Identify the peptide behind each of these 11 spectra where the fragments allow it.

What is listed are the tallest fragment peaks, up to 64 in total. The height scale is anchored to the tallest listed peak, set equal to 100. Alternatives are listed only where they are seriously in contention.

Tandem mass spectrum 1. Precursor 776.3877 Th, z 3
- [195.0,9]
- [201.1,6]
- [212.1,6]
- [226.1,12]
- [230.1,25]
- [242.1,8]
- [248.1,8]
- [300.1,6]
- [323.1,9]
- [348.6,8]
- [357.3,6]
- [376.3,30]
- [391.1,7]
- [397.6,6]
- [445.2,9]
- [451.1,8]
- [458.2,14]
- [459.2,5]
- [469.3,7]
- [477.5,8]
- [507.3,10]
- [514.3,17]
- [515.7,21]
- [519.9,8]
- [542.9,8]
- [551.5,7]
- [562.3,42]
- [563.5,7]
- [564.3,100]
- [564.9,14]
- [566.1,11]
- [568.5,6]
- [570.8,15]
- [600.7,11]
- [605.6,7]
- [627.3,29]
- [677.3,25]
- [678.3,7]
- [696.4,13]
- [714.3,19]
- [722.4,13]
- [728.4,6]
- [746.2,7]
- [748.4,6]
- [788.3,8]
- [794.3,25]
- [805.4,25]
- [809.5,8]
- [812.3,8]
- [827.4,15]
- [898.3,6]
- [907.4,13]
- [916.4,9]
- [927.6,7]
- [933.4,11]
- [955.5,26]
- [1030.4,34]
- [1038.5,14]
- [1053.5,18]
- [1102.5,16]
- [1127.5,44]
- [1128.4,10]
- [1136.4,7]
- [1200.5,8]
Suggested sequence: [+229.1629]-SQS[+79.9663]LSLQM[+15.9949]PPQQDWK[+229.1629]
ID confidence: 0.90
Next best: [+229.1629]-SQSLS[+79.9663]LQM[+15.9949]PPQQDWK[+229.1629] 0.05
PTMs: a TMT 6/10/11-plex tag on the N-terminus, phosphorylation on S3, oxidation on M8 and a TMT 6/10/11-plex tag on K15
Precursor neutral mass: 2326.141 Da
Assignments (first sequence):
376.3 → y1
562.3 → y2
677.3 → y3
805.4 → y4
933.4 → y5
1030.4 → y6
515.7 → y6++
1127.5 → y7
564.3 → y7++
445.2 → b2
812.3 → b5
1053.5 → b7
1200.5 → b8
788.3 → y4-NH3
916.4 → y5-NH3
514.3 → b3-H3PO4
627.3 → b4-H3PO4
714.3 → b5-H3PO4
794.3 → b5-H2O
827.4 → b6-H3PO4
907.4 → b6-H2O
955.5 → b7-H3PO4
1102.5 → b8-H3PO4
927.6 → b14-H3PO4++
600.7 → b8++ or b9-H3PO4++
678.3 → y3 M+1
1128.4 → y7 M+1

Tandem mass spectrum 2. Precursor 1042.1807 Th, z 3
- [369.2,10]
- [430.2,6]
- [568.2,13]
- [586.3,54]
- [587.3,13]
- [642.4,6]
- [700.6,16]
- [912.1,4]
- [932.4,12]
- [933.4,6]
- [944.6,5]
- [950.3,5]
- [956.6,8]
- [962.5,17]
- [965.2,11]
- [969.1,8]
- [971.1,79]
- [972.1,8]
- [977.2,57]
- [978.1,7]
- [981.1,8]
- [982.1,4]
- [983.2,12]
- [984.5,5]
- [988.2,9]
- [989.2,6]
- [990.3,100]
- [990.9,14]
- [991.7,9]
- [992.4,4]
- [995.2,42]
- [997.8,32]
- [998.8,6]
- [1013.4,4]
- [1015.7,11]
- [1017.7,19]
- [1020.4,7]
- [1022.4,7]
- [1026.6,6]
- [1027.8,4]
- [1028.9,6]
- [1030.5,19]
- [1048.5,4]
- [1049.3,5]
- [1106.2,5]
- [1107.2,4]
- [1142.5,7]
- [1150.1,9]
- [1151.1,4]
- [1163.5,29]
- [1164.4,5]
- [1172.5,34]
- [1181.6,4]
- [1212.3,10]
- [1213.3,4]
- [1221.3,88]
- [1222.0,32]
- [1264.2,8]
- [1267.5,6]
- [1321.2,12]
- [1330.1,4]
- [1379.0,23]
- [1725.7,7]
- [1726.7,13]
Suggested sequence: no confident match
Precursor neutral mass: 3123.520 Da

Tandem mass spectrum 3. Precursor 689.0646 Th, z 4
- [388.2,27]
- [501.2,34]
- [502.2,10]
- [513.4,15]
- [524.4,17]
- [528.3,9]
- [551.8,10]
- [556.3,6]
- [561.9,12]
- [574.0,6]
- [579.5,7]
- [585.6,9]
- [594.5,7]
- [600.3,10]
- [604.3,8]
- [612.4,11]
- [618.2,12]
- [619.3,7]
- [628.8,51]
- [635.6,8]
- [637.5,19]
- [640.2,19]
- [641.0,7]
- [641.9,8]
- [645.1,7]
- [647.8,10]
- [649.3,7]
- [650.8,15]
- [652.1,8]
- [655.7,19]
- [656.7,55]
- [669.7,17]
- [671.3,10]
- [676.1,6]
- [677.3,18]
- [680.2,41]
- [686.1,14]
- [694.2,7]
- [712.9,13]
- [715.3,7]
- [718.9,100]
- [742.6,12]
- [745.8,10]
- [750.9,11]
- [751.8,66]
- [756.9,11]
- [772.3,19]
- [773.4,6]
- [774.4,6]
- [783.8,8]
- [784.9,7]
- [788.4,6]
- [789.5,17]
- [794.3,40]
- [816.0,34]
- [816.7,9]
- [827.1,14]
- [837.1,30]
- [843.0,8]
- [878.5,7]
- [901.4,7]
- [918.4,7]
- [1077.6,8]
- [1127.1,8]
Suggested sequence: [+229.1629]-SAS[+79.9663]TESGFHNHTDTAEGDVIAAAR
ID confidence: 0.30
Next best: [+229.1629]-S[+79.9663]ASTESGFHNHTDTAEGDVIAAAR 0.20; [+229.1629]-SAST[+79.9663]ESGFHNHTDTAEGDVIAAAR 0.15; [+229.1629]-SASTESGFHNHTDT[+79.9663]AEGDVIAAAR 0.10
Precursor neutral mass: 2752.229 Da
Assignments (first sequence):
501.2 → y5
600.3 → y6
715.3 → y7
772.3 → y8
901.4 → y9
680.2 → b17+++
1077.6 → b18++
1127.1 → b19++
751.8 → b19+++
628.8 → b16-H3PO4+++
388.2 → y4 or b2
718.9 → b18+++ or b19-H3PO4+++
789.5 → y22+++ or b20+++
502.2 → y5 M+1
773.4 → y8 M+1

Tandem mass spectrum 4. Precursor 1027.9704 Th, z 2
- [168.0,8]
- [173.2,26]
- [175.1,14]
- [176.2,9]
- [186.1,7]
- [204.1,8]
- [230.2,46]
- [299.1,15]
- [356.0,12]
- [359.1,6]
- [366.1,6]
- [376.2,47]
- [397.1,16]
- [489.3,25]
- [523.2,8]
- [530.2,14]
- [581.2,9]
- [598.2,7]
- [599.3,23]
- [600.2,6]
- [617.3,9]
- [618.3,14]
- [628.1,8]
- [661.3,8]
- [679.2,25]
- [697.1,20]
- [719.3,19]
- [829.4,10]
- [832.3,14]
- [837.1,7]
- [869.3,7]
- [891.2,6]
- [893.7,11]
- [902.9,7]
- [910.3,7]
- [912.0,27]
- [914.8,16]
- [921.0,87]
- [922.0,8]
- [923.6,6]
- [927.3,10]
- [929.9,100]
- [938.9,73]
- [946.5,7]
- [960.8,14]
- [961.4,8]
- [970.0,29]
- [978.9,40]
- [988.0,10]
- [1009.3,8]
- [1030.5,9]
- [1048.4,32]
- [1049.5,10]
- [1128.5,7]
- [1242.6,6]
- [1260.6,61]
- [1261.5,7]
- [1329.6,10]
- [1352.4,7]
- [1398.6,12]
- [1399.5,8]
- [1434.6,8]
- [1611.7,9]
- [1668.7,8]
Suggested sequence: [+229.1629]-S[+79.9663]GSSSPDS[+79.9663]EITELK[+229.1629]
ID confidence: 0.80
Next best: [+229.1629]-S[+79.9663]GSSS[+79.9663]PDSEITELK[+229.1629] 0.20
Precursor neutral mass: 2053.926 Da
Assignments (first sequence):
376.2 → y1
489.3 → y2
618.3 → y3
719.3 → y4
832.3 → y5
961.4 → y6
1128.5 → y7
397.1 → b1
628.1 → b4
927.3 → b7
359.1 → y1-NH3
1030.5 → y7-H3PO4
1242.6 → y9-H3PO4
1329.6 → y10-H3PO4
356.0 → b2-H3PO4
523.2 → b3-H2O
530.2 → b4-H3PO4
617.3 → b5-H3PO4
697.1 → b5-H2O
829.4 → b7-H3PO4
910.3 → b7-NH3
978.9 → precursor-H3PO4++

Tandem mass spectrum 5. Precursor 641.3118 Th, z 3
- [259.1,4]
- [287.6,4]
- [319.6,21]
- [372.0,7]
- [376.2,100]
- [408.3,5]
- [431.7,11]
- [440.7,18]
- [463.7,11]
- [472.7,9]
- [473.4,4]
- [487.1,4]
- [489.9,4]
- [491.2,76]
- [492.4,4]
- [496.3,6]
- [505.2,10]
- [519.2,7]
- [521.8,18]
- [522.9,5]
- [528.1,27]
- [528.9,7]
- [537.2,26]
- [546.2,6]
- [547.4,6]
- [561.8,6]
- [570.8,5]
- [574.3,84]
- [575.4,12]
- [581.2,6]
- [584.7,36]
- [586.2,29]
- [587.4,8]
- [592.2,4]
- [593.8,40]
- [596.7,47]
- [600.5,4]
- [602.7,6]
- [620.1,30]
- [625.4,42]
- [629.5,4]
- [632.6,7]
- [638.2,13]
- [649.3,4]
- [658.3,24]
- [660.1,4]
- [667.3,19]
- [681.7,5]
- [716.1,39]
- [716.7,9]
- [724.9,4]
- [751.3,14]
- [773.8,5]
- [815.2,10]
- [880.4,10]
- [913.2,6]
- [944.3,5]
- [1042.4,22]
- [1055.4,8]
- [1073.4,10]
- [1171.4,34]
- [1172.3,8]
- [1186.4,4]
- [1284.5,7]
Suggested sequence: [+229.1629]-TTNSS[+79.9663]LEEIM[+15.9949]DK[+229.1629]
ID confidence: 0.45
Next best: [+229.1629]-TTNS[+79.9663]SLEEIM[+15.9949]DK[+229.1629] 0.40; [+229.1629]-T[+79.9663]TNSSLEEIM[+15.9949]DK[+229.1629] 0.05; [+229.1629]-TT[+79.9663]NSSLEEIM[+15.9949]DK[+229.1629] 0.05
Precursor neutral mass: 1920.914 Da
Assignments (first sequence):
376.2 → y1
491.2 → y2
638.2 → y3
319.6 → y3++
751.3 → y4
880.4 → y5
440.7 → y5++
505.2 → y6++
561.8 → y7++
546.2 → b3
913.2 → b6
1042.4 → b7
521.8 → b7++
1171.4 → b8
586.2 → b8++
1284.5 → b9
716.1 → b10++
773.8 → b11++
496.3 → y6-H2O++
528.1 → b3-H2O
408.3 → b6-H3PO4++
944.3 → b7-H3PO4
472.7 → b7-H3PO4++
1073.4 → b8-H3PO4
537.2 → b8-H3PO4++
593.8 → b9-H3PO4++
667.3 → b10-H3PO4++
724.9 → b11-H3PO4++
492.4 → y2 M+1
1172.3 → b8 M+1

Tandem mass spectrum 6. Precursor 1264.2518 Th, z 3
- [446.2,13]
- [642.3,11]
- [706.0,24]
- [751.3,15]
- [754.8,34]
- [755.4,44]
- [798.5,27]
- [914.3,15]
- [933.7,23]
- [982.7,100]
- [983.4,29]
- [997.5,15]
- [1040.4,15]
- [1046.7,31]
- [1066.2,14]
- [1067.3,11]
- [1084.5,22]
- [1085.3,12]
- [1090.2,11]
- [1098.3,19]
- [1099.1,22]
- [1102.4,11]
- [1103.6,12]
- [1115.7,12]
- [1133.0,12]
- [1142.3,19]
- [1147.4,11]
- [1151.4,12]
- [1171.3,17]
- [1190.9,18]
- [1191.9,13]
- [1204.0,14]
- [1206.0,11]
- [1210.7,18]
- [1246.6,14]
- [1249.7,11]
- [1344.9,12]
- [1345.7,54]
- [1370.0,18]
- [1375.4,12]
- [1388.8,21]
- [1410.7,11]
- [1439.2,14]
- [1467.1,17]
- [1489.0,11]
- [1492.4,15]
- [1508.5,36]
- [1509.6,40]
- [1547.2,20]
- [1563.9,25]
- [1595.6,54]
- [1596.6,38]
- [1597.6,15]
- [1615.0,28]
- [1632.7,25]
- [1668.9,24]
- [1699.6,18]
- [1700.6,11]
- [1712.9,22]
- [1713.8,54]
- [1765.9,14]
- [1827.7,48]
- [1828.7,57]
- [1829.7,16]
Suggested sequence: [+229.1629]-SS[+79.9663]PGLYTSPGQDSLQPTAVSPPYGGDIS[+79.9663]PVSPSR
ID confidence: 0.65
Next best: [+229.1629]-S[+79.9663]SPGLYTSPGQDSLQPTAVSPPYGGDIS[+79.9663]PVSPSR 0.20
Precursor neutral mass: 3789.734 Da
Assignments (first sequence):
446.2 → y4
642.3 → y6
1151.4 → y11
1508.5 → y14
754.8 → y14++
1595.6 → y15
798.5 → y15++
982.7 → y19++
1046.7 → y20++
1204.0 → y23++
1344.9 → y26++
1388.8 → y27++
1439.2 → y28++
751.3 → b5
914.3 → b6
1102.4 → b8
1699.6 → b14
1827.7 → b15
1098.3 → b19++
1142.3 → b20++
1190.9 → b21++
1410.7 → y14-H3PO4
1084.5 → b8-H2O
1133.0 → b20-H2O++
706.0 → y14-H3PO4++ or y13++
933.7 → y18++ or y19-H3PO4++
997.5 → y20-H3PO4++ or b7-H2O
1085.3 → b8-H2O M+1
1509.6 → y14 M+1
1596.6 → y15 M+1
1700.6 → b14 M+1
1828.7 → b15 M+1

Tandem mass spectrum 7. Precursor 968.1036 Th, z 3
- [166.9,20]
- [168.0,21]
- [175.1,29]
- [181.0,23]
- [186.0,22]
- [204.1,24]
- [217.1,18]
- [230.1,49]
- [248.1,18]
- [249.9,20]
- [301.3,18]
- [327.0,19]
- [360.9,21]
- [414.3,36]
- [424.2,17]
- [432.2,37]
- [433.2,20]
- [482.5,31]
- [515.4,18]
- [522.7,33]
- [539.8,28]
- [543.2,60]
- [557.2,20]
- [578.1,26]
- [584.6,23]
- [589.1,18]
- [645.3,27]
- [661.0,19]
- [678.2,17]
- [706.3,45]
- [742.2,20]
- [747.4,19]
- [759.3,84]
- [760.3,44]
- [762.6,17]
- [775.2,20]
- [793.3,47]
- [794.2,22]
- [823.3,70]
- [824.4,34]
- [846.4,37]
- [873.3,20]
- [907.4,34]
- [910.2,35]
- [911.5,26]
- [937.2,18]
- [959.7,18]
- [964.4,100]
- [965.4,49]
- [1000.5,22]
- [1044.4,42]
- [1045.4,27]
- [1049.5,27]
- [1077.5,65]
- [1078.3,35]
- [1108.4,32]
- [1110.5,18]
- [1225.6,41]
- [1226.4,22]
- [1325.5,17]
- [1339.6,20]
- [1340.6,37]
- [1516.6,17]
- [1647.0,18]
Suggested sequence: [+229.1629]-ALEYSNGIFDC[+57.0215]QS[+79.9663]PTSPFM[+15.9949]GSLR
ID confidence: 0.85
Next best: [+229.1629]-ALEYSNGIFDC[+57.0215]QSPTS[+79.9663]PFM[+15.9949]GSLR 0.10
PTMs: a TMT 6/10/11-plex tag on the N-terminus, carbamidomethylation on C11, phosphorylation on S13 and oxidation on M19
Precursor neutral mass: 2901.289 Da
Assignments (first sequence):
175.1 → y1
432.2 → y4
217.1 → y4++
823.3 → y7
910.2 → y8
1108.4 → y10
301.3 → b1
414.3 → b2
543.2 → b3
706.3 → b4
793.3 → b5
907.4 → b6
964.4 → b7
1077.5 → b8
1339.6 → b10
1049.5 → a8
794.2 → b5 M+1
824.4 → y7 M+1
965.4 → b7 M+1
1078.3 → b8 M+1

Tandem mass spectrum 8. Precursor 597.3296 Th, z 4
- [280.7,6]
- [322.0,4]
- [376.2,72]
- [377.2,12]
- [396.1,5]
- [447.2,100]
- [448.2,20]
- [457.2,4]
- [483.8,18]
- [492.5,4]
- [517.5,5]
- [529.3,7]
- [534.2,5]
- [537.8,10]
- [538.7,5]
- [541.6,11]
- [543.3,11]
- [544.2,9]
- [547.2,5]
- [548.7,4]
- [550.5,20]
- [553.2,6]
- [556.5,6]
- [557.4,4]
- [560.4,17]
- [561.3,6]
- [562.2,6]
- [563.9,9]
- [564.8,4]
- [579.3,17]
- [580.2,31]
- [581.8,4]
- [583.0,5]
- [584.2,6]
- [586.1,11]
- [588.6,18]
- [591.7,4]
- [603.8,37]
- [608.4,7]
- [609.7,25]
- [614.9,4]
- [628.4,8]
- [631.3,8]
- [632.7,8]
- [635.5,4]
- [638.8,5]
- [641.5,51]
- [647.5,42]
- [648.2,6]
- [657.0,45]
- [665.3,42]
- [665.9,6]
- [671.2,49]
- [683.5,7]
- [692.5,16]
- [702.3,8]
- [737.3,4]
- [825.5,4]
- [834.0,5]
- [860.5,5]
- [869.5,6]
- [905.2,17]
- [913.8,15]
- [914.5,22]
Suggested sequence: none found
Precursor neutral mass: 2385.289 Da

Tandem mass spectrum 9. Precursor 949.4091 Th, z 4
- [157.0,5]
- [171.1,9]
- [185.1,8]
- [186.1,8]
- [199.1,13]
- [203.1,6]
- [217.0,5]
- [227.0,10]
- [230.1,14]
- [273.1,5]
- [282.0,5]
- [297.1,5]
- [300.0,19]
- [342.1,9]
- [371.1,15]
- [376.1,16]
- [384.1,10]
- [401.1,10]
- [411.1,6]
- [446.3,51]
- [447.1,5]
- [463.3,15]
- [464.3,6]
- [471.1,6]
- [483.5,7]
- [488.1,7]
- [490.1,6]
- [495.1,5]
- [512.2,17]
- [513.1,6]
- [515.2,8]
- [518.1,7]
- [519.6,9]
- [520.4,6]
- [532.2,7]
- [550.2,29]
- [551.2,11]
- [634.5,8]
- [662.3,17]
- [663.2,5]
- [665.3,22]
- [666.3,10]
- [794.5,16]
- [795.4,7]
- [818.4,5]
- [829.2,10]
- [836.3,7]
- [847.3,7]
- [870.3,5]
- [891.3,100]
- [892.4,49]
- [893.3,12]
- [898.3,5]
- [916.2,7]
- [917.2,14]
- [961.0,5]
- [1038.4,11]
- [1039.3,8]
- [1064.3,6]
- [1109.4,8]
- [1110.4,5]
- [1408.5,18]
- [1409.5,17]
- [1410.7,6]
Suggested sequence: no peptide assigned
Precursor neutral mass: 3793.607 Da

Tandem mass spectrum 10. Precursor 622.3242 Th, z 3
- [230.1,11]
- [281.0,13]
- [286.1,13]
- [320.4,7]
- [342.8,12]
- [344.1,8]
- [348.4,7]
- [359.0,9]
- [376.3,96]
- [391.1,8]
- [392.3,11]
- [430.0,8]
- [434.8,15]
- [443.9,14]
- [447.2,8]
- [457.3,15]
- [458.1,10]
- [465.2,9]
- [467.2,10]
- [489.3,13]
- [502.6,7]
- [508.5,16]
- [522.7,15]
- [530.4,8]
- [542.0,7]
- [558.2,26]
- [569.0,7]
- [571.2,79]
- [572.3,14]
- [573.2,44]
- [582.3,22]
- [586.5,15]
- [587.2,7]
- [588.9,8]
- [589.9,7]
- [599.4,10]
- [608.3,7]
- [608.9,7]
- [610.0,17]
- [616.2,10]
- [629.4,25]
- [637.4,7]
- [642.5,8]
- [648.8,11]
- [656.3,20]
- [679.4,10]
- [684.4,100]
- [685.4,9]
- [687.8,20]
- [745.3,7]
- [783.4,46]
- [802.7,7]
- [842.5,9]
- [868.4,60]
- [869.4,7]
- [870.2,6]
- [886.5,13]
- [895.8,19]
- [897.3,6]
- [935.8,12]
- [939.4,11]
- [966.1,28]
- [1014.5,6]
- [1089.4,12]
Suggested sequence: [+229.1629]-NLNLVSS[+79.9663]TAS[+79.9663]IK[+229.1629]
ID confidence: 0.55
Next best: [+229.1629]-NLNLVS[+79.9663]STAS[+79.9663]IK[+229.1629] 0.20; [+229.1629]-NLNLVSST[+79.9663]AS[+79.9663]IK[+229.1629] 0.15
Precursor neutral mass: 1863.951 Da
Assignments (first sequence):
376.3 → y1
489.3 → y2
656.3 → y3
344.1 → b1
457.3 → b2
571.2 → b3
684.4 → b4
783.4 → b5
745.3 → b11++
558.2 → y3-H3PO4
629.4 → y4-H3PO4
572.3 → b3 M+1
685.4 → b4 M+1

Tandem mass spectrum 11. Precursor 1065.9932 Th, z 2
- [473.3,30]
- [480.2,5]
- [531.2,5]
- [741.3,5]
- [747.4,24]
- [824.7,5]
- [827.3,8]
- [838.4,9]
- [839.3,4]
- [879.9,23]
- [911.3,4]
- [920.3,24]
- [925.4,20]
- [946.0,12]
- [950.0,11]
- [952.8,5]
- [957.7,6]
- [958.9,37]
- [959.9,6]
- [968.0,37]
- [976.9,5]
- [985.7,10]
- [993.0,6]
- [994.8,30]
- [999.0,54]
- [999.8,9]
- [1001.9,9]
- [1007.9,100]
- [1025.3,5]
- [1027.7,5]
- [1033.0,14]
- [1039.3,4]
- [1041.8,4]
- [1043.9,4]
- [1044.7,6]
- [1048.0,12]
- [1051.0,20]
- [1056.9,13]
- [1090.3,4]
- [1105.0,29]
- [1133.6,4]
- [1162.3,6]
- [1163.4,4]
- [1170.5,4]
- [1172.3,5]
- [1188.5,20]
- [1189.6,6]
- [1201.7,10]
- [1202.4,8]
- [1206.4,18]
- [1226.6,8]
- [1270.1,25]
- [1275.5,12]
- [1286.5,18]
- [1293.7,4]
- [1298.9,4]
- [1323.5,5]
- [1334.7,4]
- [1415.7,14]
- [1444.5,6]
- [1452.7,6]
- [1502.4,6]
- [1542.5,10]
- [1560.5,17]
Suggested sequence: [+229.1629]-YSPTS[+79.9663]PTYSPTS[+79.9663]PK[+229.1629]
ID confidence: 0.80
Next best: [+229.1629]-YS[+79.9663]PTSPTYSPTS[+79.9663]PK[+229.1629] 0.05; [+229.1629]-YSPTS[+79.9663]PTYSPT[+79.9663]SPK[+229.1629] 0.05
Precursor neutral mass: 2129.972 Da
Assignments (first sequence):
473.3 → y2
741.3 → y4
838.4 → y5
925.4 → y6
1286.5 → y9
480.2 → b2
1206.4 → b8
747.4 → b5-H3PO4
1025.3 → b7-H2O
1275.5 → b9-H2O
1560.5 → b12-H3PO4
1188.5 → y9-H3PO4 or b8-H2O
1056.9 → precursor-H2O++
839.3 → y5 M+1

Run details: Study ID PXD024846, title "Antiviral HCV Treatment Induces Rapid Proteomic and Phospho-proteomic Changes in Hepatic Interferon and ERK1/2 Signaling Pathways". The sample was sourced from Homo sapiens. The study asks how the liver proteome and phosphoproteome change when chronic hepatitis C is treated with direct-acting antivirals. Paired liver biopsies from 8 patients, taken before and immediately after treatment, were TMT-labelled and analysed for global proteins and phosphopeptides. The peptides were measured on Orbitrap Fusion. MS2 resolution: low (0.5 m/z tolerance).